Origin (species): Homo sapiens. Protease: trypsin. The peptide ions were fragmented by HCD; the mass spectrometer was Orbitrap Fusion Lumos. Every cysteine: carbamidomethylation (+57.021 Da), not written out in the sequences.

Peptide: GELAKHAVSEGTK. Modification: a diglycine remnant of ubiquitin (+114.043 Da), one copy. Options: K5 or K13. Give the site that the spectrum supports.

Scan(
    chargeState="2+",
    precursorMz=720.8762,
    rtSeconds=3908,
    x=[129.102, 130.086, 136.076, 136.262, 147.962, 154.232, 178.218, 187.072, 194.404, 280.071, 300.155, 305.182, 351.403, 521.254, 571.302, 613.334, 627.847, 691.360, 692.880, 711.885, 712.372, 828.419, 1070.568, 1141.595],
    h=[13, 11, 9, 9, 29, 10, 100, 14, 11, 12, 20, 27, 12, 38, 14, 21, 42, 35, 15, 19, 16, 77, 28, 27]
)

The position is K5, as in GELAK[GG]HAVSEGTK. Take y(5)+ at 521.254, y(7)+ at 691.360 and y(8)+ at 828.419: this evidence fits K5 and not K13.

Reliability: almost certain
Peak labels:
129.102,y(1)-H2O+
130.086,y(1)-NH3+
187.072,b(2)+
300.155,b(3)+
305.182,y(3)+
521.254,y(5)+
571.302,y(10)++
613.334,b(5)+
627.847,y(11)++
691.360,y(7)+
712.372,p-NH3++
828.419,y(8)+
1070.568,y(9)+
1141.595,y(10)+